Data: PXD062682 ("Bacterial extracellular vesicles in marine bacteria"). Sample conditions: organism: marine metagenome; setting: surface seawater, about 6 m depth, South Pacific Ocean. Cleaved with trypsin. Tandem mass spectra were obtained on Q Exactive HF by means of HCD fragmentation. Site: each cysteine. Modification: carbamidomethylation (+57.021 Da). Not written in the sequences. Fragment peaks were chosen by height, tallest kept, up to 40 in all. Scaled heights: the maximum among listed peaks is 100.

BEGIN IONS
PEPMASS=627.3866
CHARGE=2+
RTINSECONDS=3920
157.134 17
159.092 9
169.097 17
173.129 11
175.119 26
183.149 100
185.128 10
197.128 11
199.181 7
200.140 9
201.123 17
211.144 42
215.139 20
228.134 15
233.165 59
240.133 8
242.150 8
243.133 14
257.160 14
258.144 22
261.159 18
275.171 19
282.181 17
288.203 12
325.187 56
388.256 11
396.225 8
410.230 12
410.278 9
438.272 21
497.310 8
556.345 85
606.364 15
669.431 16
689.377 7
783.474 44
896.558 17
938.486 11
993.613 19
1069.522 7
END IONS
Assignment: IFPINLPAIQK
Confidence in the match: 50%
Next best: IFPINLPALQK - 50%
Mass alone cannot separate the I and L versions.
Identified fragments for the first candidate: 556.345 y5, 233.165 a2, 325.187 int. PIN, 783.474 y7, 258.144 y2-NH3, 438.272 int. PINL, 275.171 y2, 993.613 y9, 261.159 b2, 282.181 int. LPA, 896.558 y8, 669.431 y6, 606.364 int. PINLPA, 257.160 y2-H2O, 388.256 y3, 497.310 y9 2+, 396.225 int. NLPA